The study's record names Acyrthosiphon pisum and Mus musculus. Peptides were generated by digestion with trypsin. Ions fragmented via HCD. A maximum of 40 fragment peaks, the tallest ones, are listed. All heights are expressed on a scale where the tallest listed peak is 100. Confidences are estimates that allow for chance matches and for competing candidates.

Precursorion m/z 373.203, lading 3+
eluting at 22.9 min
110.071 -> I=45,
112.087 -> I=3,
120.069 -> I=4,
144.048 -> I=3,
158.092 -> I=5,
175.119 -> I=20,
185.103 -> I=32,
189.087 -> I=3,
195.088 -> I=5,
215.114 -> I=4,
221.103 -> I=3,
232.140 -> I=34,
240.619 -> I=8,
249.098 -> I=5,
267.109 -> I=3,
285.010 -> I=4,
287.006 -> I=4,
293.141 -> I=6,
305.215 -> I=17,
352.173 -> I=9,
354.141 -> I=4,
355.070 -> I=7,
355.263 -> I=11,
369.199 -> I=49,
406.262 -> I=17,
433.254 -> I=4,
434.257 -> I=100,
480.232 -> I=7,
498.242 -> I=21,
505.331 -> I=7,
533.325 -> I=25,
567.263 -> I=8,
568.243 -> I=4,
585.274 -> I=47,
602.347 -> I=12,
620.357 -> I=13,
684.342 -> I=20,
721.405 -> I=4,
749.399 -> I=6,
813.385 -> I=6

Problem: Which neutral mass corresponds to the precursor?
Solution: 1116.587 Da; that is (m/z − 1.00728) times 3.

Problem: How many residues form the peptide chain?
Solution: 7 residues in total.

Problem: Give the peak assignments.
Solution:
| m/z | ion |
|---|---|
| 175.119 | y1 |
| 232.140 | y2 |
| 369.199 | y3 |
| 185.103 | y3++ |
| 498.242 | y4 |
| 585.274 | y5 |
| 293.141 | y5++ |
| 684.342 | y6 |
| 434.257 | b1 |
| 533.325 | b2 |
| 620.357 | b3 |
| 749.399 | b4 |
| 158.092 | y1-NH3 |
| 215.114 | y2-NH3 |
| 352.173 | y3-NH3 |
| 480.232 | y4-H2O |
| 240.619 | y4-H2O++ |
| 567.263 | y5-H2O |
| 568.243 | y5-NH3 |
| 602.347 | b3-H2O |
| 406.262 | a1 |
| 505.331 | a2 |
| 721.405 | a4 |
| 195.088 | internal HG |
| 249.098 | internal EH-H2O |
| 267.109 | internal EH |
| 354.141 | internal SEH |
| 110.071 | immonium H |
| 112.087 | immonium R-NH3 |
| 305.215 | cleaved tag |

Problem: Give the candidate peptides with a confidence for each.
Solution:
1. (tmtpro)-EVSEHGR, 99%

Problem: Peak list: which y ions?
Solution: y1, y2, y3, y4, y5 and y6.